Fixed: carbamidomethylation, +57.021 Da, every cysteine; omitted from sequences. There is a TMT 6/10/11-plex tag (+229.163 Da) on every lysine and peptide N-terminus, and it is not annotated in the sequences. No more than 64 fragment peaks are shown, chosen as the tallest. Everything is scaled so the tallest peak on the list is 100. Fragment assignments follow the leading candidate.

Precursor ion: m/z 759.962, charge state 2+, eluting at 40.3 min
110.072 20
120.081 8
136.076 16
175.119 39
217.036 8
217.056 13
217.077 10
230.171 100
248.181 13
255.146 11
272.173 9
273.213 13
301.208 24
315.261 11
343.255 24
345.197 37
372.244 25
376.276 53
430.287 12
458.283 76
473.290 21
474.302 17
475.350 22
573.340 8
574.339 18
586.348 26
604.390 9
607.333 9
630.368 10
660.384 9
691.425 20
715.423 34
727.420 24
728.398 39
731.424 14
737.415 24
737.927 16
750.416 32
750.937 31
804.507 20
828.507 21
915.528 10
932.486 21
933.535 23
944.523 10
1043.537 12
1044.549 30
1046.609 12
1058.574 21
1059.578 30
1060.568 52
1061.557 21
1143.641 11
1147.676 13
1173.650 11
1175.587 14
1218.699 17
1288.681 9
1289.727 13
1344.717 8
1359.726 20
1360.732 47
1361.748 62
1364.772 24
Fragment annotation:
230.171 → cleaved tag
376.276 → y1
715.423 → b5
372.244 → b2
301.208 → b1
933.535 → y6
475.350 → y2
473.290 → b3
828.507 → b6
804.507 → y5
691.425 → y4
574.339 → y8++
1218.699 → y9
1147.676 → y8
273.213 → a1
1143.641 → b9
915.528 → b7
604.390 → y3
Call: AATLELSEVK
Match confidence: 99%
Modifications: only the fixed ones
Molecular formula: C62[13C]8H121N13[15N]2O21
Calculated monoisotopic mass: 1517.9071 Da
Matched intensity: 32%
Protein: Golgin A3 (Golga3, D3ZLD5)
Position in protein: 1207-1216
Measured neutral mass: 1517.909 Da

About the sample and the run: The biological source of the sample is Rattus norvegicus. Sample conditions: material: adenohypophysis; multiplexed conditions: negative control and GnRH (gonadorelin) treated. Digestion: trypsin. Tandem mass spectra were obtained on Q Exactive HF by means of HCD fragmentation.